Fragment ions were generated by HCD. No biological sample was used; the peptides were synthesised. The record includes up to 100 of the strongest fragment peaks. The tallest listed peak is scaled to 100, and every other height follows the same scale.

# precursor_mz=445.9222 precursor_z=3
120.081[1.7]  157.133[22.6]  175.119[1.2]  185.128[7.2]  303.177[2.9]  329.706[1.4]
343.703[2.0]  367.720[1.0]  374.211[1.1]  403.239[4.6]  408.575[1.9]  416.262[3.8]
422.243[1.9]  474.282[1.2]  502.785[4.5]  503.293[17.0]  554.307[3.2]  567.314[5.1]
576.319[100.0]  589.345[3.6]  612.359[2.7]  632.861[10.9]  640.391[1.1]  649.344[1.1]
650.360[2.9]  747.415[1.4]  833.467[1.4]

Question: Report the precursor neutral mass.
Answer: By the relation M = (m/z − 1.00728) × 3, M is 1334.745 Da.

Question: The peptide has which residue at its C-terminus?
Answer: Arginine, i.e. R.

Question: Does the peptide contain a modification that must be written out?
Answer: The answer is no.

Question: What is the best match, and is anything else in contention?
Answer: ALFRTPFSLQR - near certain

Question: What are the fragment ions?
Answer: y1 = 175.119, y2 = 303.177, y3 = 416.262, y4 = 503.293, y5 = 650.360, y6 = 747.415, y6++ = 374.211, y8++ = 502.785, y9++ = 576.319, y10++ = 632.861, y10+++ = 422.243, b2 = 185.128, b5 = 589.345, b6++ = 343.703, b7 = 833.467, y9-H2O++ = 567.314, a2 = 157.133, immonium F = 120.081